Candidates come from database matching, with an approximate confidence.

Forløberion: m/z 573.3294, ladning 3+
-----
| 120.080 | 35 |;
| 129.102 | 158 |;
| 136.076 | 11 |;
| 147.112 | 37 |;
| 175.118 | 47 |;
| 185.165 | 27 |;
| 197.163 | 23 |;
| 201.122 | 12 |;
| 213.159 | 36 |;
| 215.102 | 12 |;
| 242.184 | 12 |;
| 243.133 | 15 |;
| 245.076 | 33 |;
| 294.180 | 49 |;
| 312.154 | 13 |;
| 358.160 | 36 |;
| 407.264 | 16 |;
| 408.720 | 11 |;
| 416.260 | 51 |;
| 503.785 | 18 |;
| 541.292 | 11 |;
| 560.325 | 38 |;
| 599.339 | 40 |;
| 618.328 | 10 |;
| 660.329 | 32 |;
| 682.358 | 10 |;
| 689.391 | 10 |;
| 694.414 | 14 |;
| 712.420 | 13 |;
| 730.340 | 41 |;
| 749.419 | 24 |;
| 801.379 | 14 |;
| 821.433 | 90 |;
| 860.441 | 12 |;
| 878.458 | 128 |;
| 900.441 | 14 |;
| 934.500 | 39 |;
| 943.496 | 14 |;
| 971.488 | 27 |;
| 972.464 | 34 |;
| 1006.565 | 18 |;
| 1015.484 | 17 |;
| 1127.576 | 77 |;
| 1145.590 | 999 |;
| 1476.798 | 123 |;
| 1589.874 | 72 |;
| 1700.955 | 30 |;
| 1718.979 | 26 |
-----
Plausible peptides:
1. KIIEDLKEENVLFK, probability 99%
Mods: none
Elemental formula: C79H132N18O24
Share of listed intensity explained: 33%
Cleavages seen: 10 of 13
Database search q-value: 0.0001
Protein: Geminin (LOC113498846, A0A7E5W2R0)
Position in protein: 108-121
Neutral mass: 1716.966 Da
Order not fixed by the main ion series: E4-D5, E9-V11
Interpreted peaks:
120.080 → Imm-F
129.102 → y1-H2O
147.112 → y1
242.184 → b2
294.180 → y2
358.160 → internal-IED
407.264 → y3
503.785 → y8++
541.292 → b9-NH3++
560.325 → y9++
599.339 → b5
682.358 → y11++
694.414 → b6-H2O
712.420 → b6
749.419 → y6
860.441 → y7-H2O
878.458 → y7
1006.565 → y8
1476.798 → y12
1589.874 → y13

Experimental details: The study's record names Spodoptera frugiperda and Trichoplusia ni. Recorded for this sample: strain: High Five; material: cells; extract: tryptic peptides, high pH reversed-phase prefractionated; method: MaxQuant Andromeda peak list, HCD FTMS. Proteins were digested with trypsin. The software merged each recognised isotope cluster into one peak at charge 1.